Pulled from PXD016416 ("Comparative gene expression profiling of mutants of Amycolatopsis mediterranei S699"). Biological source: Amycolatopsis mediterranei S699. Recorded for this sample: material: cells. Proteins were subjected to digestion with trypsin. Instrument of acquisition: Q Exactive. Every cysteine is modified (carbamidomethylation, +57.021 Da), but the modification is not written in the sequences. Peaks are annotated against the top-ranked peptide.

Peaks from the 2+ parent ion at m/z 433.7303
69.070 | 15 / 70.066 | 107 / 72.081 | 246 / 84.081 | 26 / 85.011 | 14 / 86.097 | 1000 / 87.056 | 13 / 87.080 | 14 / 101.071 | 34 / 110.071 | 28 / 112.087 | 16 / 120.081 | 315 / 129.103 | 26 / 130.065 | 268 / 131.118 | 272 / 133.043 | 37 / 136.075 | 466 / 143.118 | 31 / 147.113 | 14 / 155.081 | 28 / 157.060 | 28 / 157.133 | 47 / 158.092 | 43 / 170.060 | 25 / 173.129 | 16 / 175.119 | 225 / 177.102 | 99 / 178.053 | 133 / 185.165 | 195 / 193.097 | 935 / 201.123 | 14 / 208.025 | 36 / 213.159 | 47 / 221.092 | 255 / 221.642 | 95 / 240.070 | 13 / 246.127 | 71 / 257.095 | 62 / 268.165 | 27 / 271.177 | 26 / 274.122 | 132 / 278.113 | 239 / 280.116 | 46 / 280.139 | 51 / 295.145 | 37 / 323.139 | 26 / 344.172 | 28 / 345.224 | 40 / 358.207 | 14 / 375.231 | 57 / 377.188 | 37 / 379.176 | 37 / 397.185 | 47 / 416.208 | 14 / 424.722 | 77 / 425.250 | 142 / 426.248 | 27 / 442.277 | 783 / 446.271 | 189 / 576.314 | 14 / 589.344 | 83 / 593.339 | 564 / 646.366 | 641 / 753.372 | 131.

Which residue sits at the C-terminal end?
R, that is, arginine.

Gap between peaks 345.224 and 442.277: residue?
Delta = 97.053; match: proline (P) (residue mass 97.053).

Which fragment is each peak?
{"175.12": "y1 +R", "345.22": "y3 +GI", "442.28": "y4 +P", "221.64": "y4²⁺", "589.34": "y5 +F", "646.37": "y6 +G", "221.09": "b2 +GY", "278.11": "b3 +G", "158.09": "y1-NH3", "271.18": "y2-NH3", "425.25": "y4-NH3", "193.10": "a2", "424.72": "precursor-H2O²⁺", "155.08": "internal PG", "268.17": "internal PGI", "70.07": "imm. P", "86.10": "imm. L/I", "112.09": "imm. R-NH3", "120.08": "imm. F", "136.08": "imm. Y"}

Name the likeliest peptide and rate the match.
{"GYGFPGIR": "almost certain"}

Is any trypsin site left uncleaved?
None present.